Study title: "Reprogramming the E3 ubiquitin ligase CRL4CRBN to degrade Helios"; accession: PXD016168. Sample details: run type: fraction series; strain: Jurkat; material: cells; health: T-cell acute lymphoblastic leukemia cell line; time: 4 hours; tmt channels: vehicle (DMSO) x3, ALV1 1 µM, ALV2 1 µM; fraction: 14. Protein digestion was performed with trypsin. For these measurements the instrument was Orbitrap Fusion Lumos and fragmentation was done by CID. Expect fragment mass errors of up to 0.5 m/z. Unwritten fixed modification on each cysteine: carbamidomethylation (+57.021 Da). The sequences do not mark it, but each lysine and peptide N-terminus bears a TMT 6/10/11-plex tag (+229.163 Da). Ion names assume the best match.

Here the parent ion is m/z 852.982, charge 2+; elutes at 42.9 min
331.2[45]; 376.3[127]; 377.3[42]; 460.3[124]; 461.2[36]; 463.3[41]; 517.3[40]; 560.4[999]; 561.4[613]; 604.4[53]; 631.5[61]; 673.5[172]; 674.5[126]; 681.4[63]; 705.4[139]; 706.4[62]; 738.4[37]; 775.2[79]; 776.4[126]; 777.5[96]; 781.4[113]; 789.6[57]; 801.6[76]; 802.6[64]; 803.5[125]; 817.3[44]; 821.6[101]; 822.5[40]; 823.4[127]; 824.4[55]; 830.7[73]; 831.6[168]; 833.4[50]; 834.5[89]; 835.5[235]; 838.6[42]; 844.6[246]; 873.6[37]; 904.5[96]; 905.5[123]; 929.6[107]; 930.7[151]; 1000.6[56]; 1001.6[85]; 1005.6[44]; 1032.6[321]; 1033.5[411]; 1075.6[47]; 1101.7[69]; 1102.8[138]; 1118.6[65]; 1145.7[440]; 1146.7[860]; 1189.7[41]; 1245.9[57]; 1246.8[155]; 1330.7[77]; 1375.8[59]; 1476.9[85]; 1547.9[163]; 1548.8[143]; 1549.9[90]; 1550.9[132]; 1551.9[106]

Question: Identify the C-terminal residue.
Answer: Residue: lysine (K).

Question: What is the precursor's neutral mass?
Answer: The value is 1703.949 Da, the product of (m/z − 1.00728) and 2.

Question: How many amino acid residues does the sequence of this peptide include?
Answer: Residue count: 13.

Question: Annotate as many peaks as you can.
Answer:
331.2: b1
376.3: y1
377.3: y1 isotope
460.3: b2
461.2: b2 isotope
463.3: y2
517.3: b3
560.4: y3
604.4: b4
673.5: y4
705.4: b5
706.4: b5 isotope
776.4: b6
801.6: y5
833.4: b7
904.5: b8
929.6: y7
1000.6: y8
1032.6: b9
1101.7: y9
1145.7: b10
1245.9: y11

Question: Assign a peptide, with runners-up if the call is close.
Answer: TEGSTAGAQIPSK
Conf.: firm

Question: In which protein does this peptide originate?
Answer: DNA-binding protein RFX7 (RFX7, Q2KHR2), residues 705 to 717.